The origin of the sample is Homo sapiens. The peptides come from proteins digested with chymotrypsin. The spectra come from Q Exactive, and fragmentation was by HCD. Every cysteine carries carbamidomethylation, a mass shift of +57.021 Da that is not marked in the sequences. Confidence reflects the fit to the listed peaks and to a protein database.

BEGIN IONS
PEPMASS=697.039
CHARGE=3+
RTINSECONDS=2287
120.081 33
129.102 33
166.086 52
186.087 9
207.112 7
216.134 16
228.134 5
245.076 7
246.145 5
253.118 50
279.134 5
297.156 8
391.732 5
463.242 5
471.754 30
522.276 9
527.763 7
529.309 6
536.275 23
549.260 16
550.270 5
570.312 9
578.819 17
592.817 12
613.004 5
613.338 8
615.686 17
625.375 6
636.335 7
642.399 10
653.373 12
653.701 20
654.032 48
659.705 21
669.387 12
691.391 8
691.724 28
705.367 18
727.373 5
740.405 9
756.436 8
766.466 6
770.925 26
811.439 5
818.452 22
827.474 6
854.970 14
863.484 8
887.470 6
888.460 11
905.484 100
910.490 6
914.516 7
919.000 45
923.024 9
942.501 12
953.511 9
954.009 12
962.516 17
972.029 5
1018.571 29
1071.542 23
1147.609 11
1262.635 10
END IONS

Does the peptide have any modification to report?
None to report.

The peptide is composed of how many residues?
Length: 19 residues.

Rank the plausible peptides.
SKKGQLNADEISLRPAQSF, probability 0.99

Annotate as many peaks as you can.
120.081 [imm F], 166.086 [y1], 186.087 [int(GQ)], 216.134 [b2], 228.134 [int(LN)], 245.076 [int(DE)], 253.118 [y2], 297.156 [int(PAQ)], 463.242 [b9-NH3++], 471.754 [b9++], 527.763 [b10-NH3++], 529.309 [b5], 536.275 [b10++], 592.817 [b11++], 636.335 [b12++], 642.399 [b6], 705.367 [y6], 756.436 [b7], 770.925 [b14++], 818.452 [y7], 827.474 [b8], 854.970 [b16++], 887.470 [y8-H2O], 888.460 [y8-NH3], 905.484 [y8], 910.490 [b17-NH3++], 919.000 [b17++], 942.501 [b9], 953.511 [b18-H2O++], 954.009 [b18-NH3++], 962.516 [b18++], 1018.571 [y9], 1071.542 [b10], 1147.609 [y10], 1262.635 [y11]

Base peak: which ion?
Ion y8 is the peak at m/z 905.484: the last 8 residues (SLRPAQSF), charge 1+.

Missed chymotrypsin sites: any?
The sequence shows 2: after L6 and L13.